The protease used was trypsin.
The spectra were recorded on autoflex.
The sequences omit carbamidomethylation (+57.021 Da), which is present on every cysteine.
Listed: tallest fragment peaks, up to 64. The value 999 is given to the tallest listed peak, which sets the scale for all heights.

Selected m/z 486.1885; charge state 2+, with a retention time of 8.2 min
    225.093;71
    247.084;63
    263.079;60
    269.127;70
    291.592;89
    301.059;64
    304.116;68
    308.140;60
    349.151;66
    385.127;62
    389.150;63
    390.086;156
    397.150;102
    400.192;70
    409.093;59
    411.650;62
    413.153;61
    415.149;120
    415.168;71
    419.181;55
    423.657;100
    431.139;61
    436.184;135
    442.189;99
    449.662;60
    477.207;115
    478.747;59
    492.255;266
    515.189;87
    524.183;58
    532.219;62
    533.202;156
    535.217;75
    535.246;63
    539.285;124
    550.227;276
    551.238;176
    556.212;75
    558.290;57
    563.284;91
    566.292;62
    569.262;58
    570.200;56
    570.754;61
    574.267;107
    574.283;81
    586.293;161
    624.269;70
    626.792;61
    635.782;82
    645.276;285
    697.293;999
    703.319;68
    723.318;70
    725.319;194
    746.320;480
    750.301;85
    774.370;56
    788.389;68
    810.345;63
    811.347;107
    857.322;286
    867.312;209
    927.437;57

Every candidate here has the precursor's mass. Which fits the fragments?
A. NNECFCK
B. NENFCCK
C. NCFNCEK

NCFNCEK, listed as C.

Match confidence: 95%
Marked peaks: y5 at 697.293; y6 at 857.322; y4 at 550.227; y4-NH3 at 533.202; y3 at 436.184; y5 2+ at 349.151; a2 at 247.084; y4-H2O at 532.219